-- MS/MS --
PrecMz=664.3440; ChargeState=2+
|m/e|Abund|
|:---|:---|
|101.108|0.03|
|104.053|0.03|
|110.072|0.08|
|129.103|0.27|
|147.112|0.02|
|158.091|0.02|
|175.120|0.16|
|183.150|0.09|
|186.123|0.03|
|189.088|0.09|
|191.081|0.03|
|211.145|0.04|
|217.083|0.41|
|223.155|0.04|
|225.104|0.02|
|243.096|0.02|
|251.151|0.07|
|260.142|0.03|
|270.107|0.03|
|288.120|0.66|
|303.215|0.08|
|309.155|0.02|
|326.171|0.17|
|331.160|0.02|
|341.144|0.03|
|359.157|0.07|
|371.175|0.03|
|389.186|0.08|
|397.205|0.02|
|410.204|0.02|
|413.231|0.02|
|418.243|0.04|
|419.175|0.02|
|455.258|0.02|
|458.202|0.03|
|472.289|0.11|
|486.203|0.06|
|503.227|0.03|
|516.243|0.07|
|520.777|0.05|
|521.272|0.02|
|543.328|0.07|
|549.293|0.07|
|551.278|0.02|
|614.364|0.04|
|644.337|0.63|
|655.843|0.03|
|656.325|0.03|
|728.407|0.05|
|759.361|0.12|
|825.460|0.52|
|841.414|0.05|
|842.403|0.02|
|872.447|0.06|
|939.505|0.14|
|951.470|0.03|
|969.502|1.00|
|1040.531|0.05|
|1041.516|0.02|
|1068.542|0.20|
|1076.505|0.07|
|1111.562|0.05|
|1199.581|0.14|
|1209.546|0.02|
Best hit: KMENPNAAPSIR
Match probability: 0.99
Mods: none
Calculated mass: 1326.6714 Da
Share of listed intensity explained: 27%
Backbone bonds with an ion: 9 of 11
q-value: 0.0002
Source protein: Aerobic glycerol-3-phosphate dehydrogenase (glpD2, A0ABY3ZA67)
Measured neutral mass: 1326.673 Da
Order taken from the database: P9-I11
What each peak is: 101.11 a1 | 104.05 Imm-M | 158.09 y1-NH3 | 175.12 y1 | 260.14 b2 | 341.14 internal-ENP | 371.18 b3-H2O | 389.19 b3 | 413.23 y8++ | 455.26 y4-NH3 | 472.29 y4 | 486.20 b4-NH3 | 503.23 b4 | 543.33 y5 | 614.36 y6 | 728.41 y7 | 825.46 y8 | 939.51 y9 | 1068.54 y10 | 1199.58 y11

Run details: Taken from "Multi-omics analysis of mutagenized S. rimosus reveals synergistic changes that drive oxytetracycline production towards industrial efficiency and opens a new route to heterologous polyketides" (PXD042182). The analysed material came from Streptomyces rimosus subsp. rimosus. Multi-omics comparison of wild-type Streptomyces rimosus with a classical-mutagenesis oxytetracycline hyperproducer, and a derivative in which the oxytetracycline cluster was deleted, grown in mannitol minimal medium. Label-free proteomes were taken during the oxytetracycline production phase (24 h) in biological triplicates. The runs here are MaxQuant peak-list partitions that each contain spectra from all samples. Conditions of this sample: material: cells. The digest was prepared with trypsin. Spectra were acquired on Q Exactive HF. Fragment m/z values are singly charged equivalents where a charge could be assigned, and as recorded otherwise.